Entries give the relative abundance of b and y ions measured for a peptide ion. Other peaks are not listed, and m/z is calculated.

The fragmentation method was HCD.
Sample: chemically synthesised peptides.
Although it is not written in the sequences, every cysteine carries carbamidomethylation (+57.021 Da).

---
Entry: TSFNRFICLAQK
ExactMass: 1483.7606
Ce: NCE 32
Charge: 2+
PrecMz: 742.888
mzs: [147.113, 189.087, 275.171, 346.208, 377.188, 433.730, 459.293, 513.745, 570.287, 605.805, 606.299, 619.323, 648.848, 692.364, 732.407, 753.368, 866.452, 879.476, 1026.483, 1139.567, 1149.620, 1210.604, 1296.688, 1338.662]
intensities: [358, 94, 237, 311, 23, 36, 102, 300, 96, 45, 165, 220, 64, 70, 44, 179, 474, 60, 454, 389, 40, 1000, 41, 377]
annotation: ["y1", "b2", "y2", "y3", "b6²⁺", "b7²⁺", "y4", "b8²⁺", "b9²⁺", "b10²⁺", "b5", "y5", "y10²⁺", "y11²⁺", "y6", "b6", "b7", "y7", "b8", "b9", "y9", "b10", "y10", "b11"]

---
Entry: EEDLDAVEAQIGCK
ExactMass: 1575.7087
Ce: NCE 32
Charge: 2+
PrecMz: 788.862
mzs: [147.113, 259.092, 307.143, 364.165, 374.119, 403.197, 452.731, 477.249, 487.203, 602.230, 605.308, 673.268, 676.345, 772.336, 805.387, 901.379, 904.456, 972.416, 975.493, 1090.520, 1203.604, 1318.631]
intensities: [97, 177, 207, 778, 378, 4, 4, 585, 38, 65, 207, 115, 561, 39, 1000, 9, 622, 11, 551, 641, 106, 159]
annotation: ["y1", "b2", "y2", "y3", "b3", "y7²⁺", "y8²⁺", "y4", "b4", "b5", "y5", "b6", "y6", "b7", "y7", "b8", "y8", "b9", "y9", "y10", "y11", "y12"]

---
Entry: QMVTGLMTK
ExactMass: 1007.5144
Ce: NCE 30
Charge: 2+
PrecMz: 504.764
mzs: [147.113, 248.160, 260.106, 325.681, 359.175, 375.215, 379.201, 460.222, 492.285, 549.307, 650.354, 749.423, 862.416, 880.463]
intensities: [224, 347, 120, 37, 56, 35, 236, 21, 84, 573, 1000, 666, 25, 98]
annotation: ["y1", "y2", "b2", "y6²⁺", "b3", "y7²⁺", "y3", "b4", "y4", "y5", "y6", "y7", "b8", "y8"]

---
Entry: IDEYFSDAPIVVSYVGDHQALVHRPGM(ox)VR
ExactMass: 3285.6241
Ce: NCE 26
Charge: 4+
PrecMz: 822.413
mzs: [175.119, 229.118, 358.161, 472.926, 521.224, 576.327, 646.664, 668.293, 679.686, 708.886, 712.709, 766.399, 782.755, 794.910, 806.434, 844.444, 844.776, 868.457, 873.787, 922.810, 925.976, 969.492, 1019.026, 1068.560, 1125.102, 1173.629]
intensities: [71, 653, 882, 30, 287, 32, 55, 141, 103, 250, 78, 130, 1000, 422, 293, 237, 192, 56, 477, 381, 204, 662, 493, 292, 59, 326]
annotation: ["y1", "b2", "b3", "y12³⁺", "b4", "y10²⁺", "y17³⁺", "b5", "y18³⁺", "y12²⁺", "y19³⁺", "y13²⁺", "y21³⁺", "y14²⁺", "y22³⁺", "y15²⁺", "y23³⁺", "y7", "y24³⁺", "y25³⁺", "y16²⁺", "y17²⁺", "y18²⁺", "y19²⁺", "y20²⁺", "y21²⁺"]

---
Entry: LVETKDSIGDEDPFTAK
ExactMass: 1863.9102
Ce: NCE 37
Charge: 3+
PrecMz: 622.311
mzs: [147.113, 213.160, 218.150, 282.163, 319.198, 342.202, 387.206, 443.250, 466.266, 563.319, 571.345, 678.346, 686.372, 711.841, 773.404, 807.388, 826.886, 922.415, 979.437, 1058.536, 1092.521, 1179.553, 1294.580, 1422.675]
intensities: [165, 273, 153, 41, 316, 22, 3, 11, 83, 1000, 5, 91, 19, 30, 48, 71, 7, 40, 222, 7, 35, 55, 61, 5]
annotation: ["y1", "b2", "y2", "y5²⁺", "y3", "b3", "b7²⁺", "b4", "y4", "y5", "b5", "y6", "b6", "y13²⁺", "b7", "y7", "y15²⁺", "y8", "y9", "b10", "y10", "y11", "y12", "y13"]

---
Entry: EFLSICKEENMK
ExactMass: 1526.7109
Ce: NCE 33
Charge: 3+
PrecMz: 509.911
mzs: [147.113, 261.123, 277.118, 278.153, 389.692, 392.196, 469.707, 504.247, 521.239, 526.249, 569.765, 626.307, 650.281, 699.841, 778.376, 938.407, 1051.491, 1138.523]
intensities: [161, 14, 42, 53, 45, 64, 627, 12, 82, 289, 1000, 317, 209, 24, 249, 365, 31, 32]
annotation: ["y1", "y4²⁺", "b2", "y2", "y6²⁺", "y3", "y7²⁺", "b8²⁺", "y4", "y8²⁺", "y9²⁺", "y10²⁺", "y5", "y11²⁺", "y6", "y7", "y8", "y9"]

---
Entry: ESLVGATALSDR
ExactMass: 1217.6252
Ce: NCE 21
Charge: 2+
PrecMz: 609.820
mzs: [175.119, 217.082, 290.146, 330.166, 367.196, 377.178, 429.234, 445.241, 486.256, 490.262, 501.783, 545.299, 557.293, 561.299, 658.341, 662.347, 729.378, 733.384, 790.405, 842.462, 889.474, 929.494, 1002.558, 1044.521, 1089.590]
intensities: [13, 45, 23, 257, 4, 116, 234, 64, 31, 107, 101, 13, 50, 136, 26, 265, 19, 129, 1000, 21, 244, 5, 34, 3, 4]
annotation: ["y1", "b2", "y2", "b3", "y7²⁺", "y3", "b4", "y9²⁺", "b5", "y4", "y10²⁺", "y11²⁺", "b6", "y5", "b7", "y6", "b8", "y7", "y8", "b9", "y9", "b10", "y10", "b11", "y11"]

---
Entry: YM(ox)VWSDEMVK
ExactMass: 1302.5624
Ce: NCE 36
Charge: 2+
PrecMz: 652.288
mzs: [147.113, 246.181, 311.106, 377.222, 410.174, 506.264, 621.291, 708.323, 894.403, 993.471]
intensities: [436, 242, 1000, 249, 185, 259, 157, 535, 651, 499]
annotation: ["y1", "y2", "b2", "y3", "b3", "y4", "y5", "y6", "y7", "y8"]

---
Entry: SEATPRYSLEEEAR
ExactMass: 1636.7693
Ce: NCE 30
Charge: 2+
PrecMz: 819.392
mzs: [175.119, 217.082, 246.156, 288.119, 375.199, 389.167, 504.241, 567.775, 625.312, 632.296, 633.284, 642.321, 675.836, 696.818, 711.355, 746.368, 775.876, 805.384, 833.400, 996.463, 1005.500, 1134.543, 1263.585, 1392.628]
intensities: [455, 190, 747, 188, 187, 77, 205, 28, 167, 21, 27, 54, 24, 24, 1000, 57, 20, 28, 101, 133, 44, 199, 179, 467]
annotation: ["y1", "b2", "y2", "b3", "y3", "b4", "y4", "b10²⁺", "y10²⁺", "b11²⁺", "y5", "b6", "y11²⁺", "b12²⁺", "y12²⁺", "y6", "y13²⁺", "b7", "y7", "y8", "b9", "b10", "b11", "b12"]

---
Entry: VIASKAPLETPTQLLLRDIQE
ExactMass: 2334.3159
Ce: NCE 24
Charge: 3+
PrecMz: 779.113
mzs: [148.060, 213.160, 276.119, 284.197, 371.229, 389.203, 443.753, 455.274, 499.324, 500.295, 504.230, 505.798, 554.324, 564.325, 570.361, 604.848, 660.331, 663.375, 667.414, 668.877, 713.899, 725.419, 773.415, 778.420, 780.498, 781.961, 838.503, 883.488, 886.499, 909.540, 916.554, 919.007, 974.067, 983.054, 999.583, 1010.588, 1026.570, 1030.609, 1062.089, 1094.639, 1118.631, 1127.642, 1208.688, 1228.690, 1325.742, 1336.747, 1426.790, 1449.831, 1562.915]
intensities: [247, 342, 538, 65, 40, 36, 8, 30, 70, 11, 38, 75, 21, 27, 198, 54, 296, 367, 15, 169, 94, 357, 424, 6, 44, 151, 39, 48, 400, 181, 228, 23, 396, 11, 183, 412, 34, 1000, 311, 303, 18, 75, 30, 39, 76, 22, 9, 17, 13]
annotation: ["y1", "b2", "y2", "b3", "b4", "y3", "y7²⁺", "b9²⁺", "b5", "y8²⁺", "y4", "b10²⁺", "b11²⁺", "y9²⁺", "b6", "b12²⁺", "y5", "y11²⁺", "b7", "b13²⁺", "y12²⁺", "b14²⁺", "y6", "y13²⁺", "b8", "b15²⁺", "b16²⁺", "y15²⁺", "y7", "b9", "b17²⁺", "y16²⁺", "b18²⁺", "y17²⁺", "y8", "b10", "y18²⁺", "b19²⁺", "y19²⁺", "b20²⁺", "y20²⁺", "y9", "b12", "y10", "y11", "b13", "y12", "b14", "b15"]

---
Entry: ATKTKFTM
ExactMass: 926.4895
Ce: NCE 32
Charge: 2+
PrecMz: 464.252
mzs: [150.058, 173.092, 251.106, 301.187, 339.203, 378.210, 389.727, 398.174, 402.235, 428.733, 526.269, 530.330, 627.317, 677.398, 755.412, 778.446, 856.460]
intensities: [1000, 474, 665, 90, 56, 501, 125, 129, 156, 499, 290, 87, 933, 123, 778, 102, 99]
annotation: ["y1", "b2", "y2", "b3", "b6²⁺", "y6²⁺", "b7²⁺", "y3", "b4", "y7²⁺", "y4", "b5", "y5", "b6", "y6", "b7", "y7"]